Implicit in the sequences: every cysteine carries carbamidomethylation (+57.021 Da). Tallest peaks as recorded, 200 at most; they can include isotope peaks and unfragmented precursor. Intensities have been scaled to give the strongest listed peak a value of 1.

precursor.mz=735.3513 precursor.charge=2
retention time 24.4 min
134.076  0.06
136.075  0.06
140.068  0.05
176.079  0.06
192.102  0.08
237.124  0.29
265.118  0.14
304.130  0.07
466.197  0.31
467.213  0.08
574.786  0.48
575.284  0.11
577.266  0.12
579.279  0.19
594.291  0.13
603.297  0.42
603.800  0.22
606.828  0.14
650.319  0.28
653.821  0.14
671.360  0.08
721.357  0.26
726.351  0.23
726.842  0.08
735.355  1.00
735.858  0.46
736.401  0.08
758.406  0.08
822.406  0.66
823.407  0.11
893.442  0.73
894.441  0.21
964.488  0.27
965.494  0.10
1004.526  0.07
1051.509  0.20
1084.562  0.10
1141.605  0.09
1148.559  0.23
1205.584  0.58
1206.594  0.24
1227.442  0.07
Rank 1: YTGPSAATAAIGM[+15.9949]DK [high, 99%]
Mods: oxidation on M13
Bond coverage: 11 of 14
Taxon: Ferrimicrobium acidiphilum
Order not fixed by the main ion series: G12-K15
Fragment annotation:
m/z 466.197: y4
m/z 579.279: y5
m/z 650.319: y6
m/z 721.357: y7
m/z 822.406: y8
m/z 893.442: y9
m/z 964.488: y10
m/z 1051.509: y11
m/z 1148.559: y12
m/z 574.786: y12^2+
m/z 1205.584: y13
m/z 603.297: y13^2+
m/z 653.821: y14^2+
m/z 265.118: b2
m/z 577.266: b6
m/z 758.406: y8-64
m/z 1084.562: y12-64
m/z 594.291: y13-18^2+
m/z 304.130: b3-18
m/z 237.124: a2
m/z 726.351: precursor-18^2+
m/z 726.842: precursor-17^2+
m/z 735.355: precursor^2+
m/z 136.075: imm. Y
m/z 575.284: y12^2+ isotope
m/z 603.800: y13^2+ isotope
m/z 735.858: precursor^2+ isotope
m/z 823.407: y8 isotope
m/z 894.441: y9 isotope
m/z 965.494: y10 isotope
m/z 1206.594: y13 isotope

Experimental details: Derived from Ferrimicrobium acidiphilum DSM 19497. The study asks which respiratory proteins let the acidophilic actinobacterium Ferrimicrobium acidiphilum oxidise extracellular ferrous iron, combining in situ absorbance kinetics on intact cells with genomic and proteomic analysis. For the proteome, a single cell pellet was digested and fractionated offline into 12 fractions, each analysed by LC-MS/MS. The proteins underwent trypsin digestion. Instrument used: Orbitrap Fusion. Fragmentation used: HCD.